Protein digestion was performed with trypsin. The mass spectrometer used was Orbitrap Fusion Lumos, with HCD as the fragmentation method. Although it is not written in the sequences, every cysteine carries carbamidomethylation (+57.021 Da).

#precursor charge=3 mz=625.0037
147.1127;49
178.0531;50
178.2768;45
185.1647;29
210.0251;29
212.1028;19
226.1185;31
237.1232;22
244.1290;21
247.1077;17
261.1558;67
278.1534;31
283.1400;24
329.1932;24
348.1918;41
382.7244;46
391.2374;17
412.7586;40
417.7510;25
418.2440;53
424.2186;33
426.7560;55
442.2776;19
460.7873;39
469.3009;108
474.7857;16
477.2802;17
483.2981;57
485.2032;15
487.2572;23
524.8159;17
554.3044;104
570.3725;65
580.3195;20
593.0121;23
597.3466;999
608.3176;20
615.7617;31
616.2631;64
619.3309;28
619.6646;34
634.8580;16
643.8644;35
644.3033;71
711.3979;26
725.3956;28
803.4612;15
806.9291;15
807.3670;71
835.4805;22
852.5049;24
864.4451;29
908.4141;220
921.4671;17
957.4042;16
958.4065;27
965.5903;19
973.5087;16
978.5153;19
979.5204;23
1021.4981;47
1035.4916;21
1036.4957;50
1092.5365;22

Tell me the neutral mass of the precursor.
Taking the proton mass 1.00728 off the m/z and then multiplying by 3 gives 1871.989 Da.

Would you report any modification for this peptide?
Nope.

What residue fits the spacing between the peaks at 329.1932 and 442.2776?
They sit 113.0844 apart, and that matches leucine or isoleucine (L/I) (residue mass 113.0841).

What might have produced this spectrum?
TARIKPNAITYGYYNK
Certainty: 0.99

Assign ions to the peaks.
147.1127 y1, 244.1290 y2-NH3, 261.1558 y2, 283.1400 internal PNA, 329.1932 b3, 382.7244 b7-NH3 2+, 391.2374 b7 2+, 417.7510 b8-H2O 2+, 418.2440 b8-NH3 2+, 424.2186 y3, 426.7560 b8 2+, 442.2776 b4, 474.7857 b9-NH3 2+, 483.2981 b9 2+, 485.2032 internal TYGY, 524.8159 b10-H2O 2+, 570.3725 b5, 619.3309 parent-NH3 3+, 619.6646 parent-NH3 3+ iso1, 634.8580 b12-H2O 2+, 643.8644 b12 2+, 644.3033 y5, 725.3956 b13 2+, 806.9291 b14 2+, 807.3670 y6, 835.4805 b8-NH3, 852.5049 b8, 908.4141 y7, 965.5903 b9, 1021.4981 y8, 1092.5365 y9

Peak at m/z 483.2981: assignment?
m/z 483.2981 is assigned as b9 2+, that is, the first 9 residues (TARIKPNAI), charge 2+.

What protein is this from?
DENN domain-containing protein 4C (DENND4C, Q5VZ89, Homo sapiens), residues 848 to 863; the same sequence is also encoded elsewhere (other genes: 1).